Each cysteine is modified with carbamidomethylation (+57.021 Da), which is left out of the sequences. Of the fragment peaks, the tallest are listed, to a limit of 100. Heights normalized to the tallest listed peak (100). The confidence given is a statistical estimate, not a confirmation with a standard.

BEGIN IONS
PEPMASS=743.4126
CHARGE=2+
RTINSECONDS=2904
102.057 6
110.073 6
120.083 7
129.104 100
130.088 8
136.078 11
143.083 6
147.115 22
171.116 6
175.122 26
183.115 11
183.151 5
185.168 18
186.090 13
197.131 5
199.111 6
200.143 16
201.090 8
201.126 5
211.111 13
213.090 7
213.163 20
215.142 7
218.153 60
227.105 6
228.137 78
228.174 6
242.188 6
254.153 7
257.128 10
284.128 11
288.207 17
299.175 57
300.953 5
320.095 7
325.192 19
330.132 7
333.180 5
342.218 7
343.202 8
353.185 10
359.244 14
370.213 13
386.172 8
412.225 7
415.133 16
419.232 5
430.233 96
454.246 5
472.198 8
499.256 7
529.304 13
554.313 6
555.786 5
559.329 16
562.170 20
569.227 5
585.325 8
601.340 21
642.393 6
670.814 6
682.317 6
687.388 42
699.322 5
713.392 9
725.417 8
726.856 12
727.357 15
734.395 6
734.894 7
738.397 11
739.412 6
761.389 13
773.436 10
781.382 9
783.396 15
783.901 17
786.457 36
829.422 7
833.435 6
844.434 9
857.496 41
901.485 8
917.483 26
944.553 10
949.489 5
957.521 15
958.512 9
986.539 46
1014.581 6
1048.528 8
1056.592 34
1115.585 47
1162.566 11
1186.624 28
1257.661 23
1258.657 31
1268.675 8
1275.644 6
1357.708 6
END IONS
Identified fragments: 147.115 (y1 +K) | 218.153 (y2 +A) | 333.180 (y3 +D) | 430.233 (y4 +P) | 529.304 (y5 +V) | 642.393 (y6 +L) | 773.436 (y7 +M) | 901.485 (y8 +Q) | 1014.581 (y9 +L) | 1258.657 (y11 +DE) | 1357.708 (y12 +V) | 228.174 (b2 +KV) | 343.202 (b3 +D) | 585.325 (b5 +EL) | 713.392 (b6 +Q) | 844.434 (b7 +M) | 957.521 (b8 +L) | 1056.592 (b9 +V) | 1268.675 (b11 +PD) | 129.104 (y1-H2O) | 130.088 (y1-NH3) | 200.143 (y2-H2O) | 201.126 (y2-NH3) | 412.225 (y4-H2O) | 325.192 (b3-H2O) | 734.894 (precursor-NH3 2+) | 284.128 (internal PDA) | 102.057 (imm(E))
Ranked matches:
1. KVDELQMLVPDAK - 0.99
Mods: none; Chemical formula: C65H112N16O21S; Precursor error: +13.3 ppm; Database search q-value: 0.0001; Protein: Transcription-repair-coupling factor (mfd, A0AAW8R9C1); Residues: 846-858; Stretches of unproven order: none
Likely co-fragmented peptide: LNAAEEAVQEAAIR (2+, m/z 742.90): 175.122 (y1) | 228.137 (b2) | 288.207 (y2) | 299.175 (b3) | 359.244 (y3) | 370.213 (b4) | 499.256 (b5) | 559.329 (y5) | 687.388 (y6) | 786.457 (y7) | 857.496 (y8) | 986.539 (y9) | 1115.585 (y10) | 1186.624 (y11) | 1257.661 (y12)

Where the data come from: The sample: material: bacterial cells; medium: meat simulation medium; time: exponential growth phase. For digestion, trypsin was used. The spectra come from Q Exactive HF-X, and fragmentation was by HCD.